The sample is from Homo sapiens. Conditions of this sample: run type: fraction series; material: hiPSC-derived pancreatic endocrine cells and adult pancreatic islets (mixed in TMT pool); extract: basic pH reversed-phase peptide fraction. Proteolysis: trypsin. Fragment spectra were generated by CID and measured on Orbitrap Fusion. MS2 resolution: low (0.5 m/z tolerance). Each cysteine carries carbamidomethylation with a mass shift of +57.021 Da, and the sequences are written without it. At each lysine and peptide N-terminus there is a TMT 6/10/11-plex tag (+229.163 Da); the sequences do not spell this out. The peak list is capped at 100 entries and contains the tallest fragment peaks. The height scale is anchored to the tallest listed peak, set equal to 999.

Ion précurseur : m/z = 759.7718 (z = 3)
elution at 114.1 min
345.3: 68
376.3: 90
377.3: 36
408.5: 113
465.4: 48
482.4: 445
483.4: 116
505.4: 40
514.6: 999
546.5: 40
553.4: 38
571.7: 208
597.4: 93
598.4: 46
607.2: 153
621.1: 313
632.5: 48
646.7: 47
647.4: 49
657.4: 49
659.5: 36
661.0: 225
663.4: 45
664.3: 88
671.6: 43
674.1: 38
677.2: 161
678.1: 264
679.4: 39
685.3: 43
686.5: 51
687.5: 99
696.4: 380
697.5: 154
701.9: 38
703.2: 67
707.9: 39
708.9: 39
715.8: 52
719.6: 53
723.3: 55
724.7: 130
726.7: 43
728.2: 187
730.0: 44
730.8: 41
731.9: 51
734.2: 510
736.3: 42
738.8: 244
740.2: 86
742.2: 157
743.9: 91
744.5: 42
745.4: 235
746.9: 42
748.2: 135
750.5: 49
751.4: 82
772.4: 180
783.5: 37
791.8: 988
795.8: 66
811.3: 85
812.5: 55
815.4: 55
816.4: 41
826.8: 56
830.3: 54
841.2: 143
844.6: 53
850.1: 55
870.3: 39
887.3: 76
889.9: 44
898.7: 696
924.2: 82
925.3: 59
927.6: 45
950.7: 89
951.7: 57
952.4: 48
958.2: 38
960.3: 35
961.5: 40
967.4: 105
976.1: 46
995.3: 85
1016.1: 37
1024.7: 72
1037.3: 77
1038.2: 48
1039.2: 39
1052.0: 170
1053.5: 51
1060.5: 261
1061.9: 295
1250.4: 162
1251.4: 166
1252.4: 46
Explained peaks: [(482.4, "y4"), (597.4, "y5 +N[Deamidated]"), (696.4, "y6 +V"), (811.3, "y7 +D"), (731.9, "y13^2"), (967.4, "y15^2 +IK"), (345.3, "b1 +D"), (815.4, "b3 +IK"), (408.5, "b3^2"), (514.6, "b5^2 +PD"), (571.7, "b6^2 +N"), (621.1, "b7^2 +V"), (677.2, "b8^2 +L"), (734.2, "b9^2 +L"), (791.8, "b10^2 +D"), (841.2, "b11^2 +V"), (898.7, "b12^2 +N[Deamidated]"), (664.3, "b14^3 +GH"), (1052.0, "b15^2 +I"), (483.4, "y4 isotope"), (598.4, "y5 isotope"), (697.5, "y6 isotope")]
Interpretation: DIKPDNVLLDVN[Deamidated]GHIR (0.99)
PTMs: deamidation on N12; Monoisotopic mass: 2276.2894 Da; Precursor mass error: +1.8 ppm; Cleavages seen: 12 of 15; Protein match: Serine/threonine-protein kinase MRCK beta (CDC42BPB, Q9Y5S2); Location: 200-215; Organism: Homo sapiens; Neutral mass: 2276.294 Da; Order not shown by the fragments: I2-K3, P4-D5, G13-H14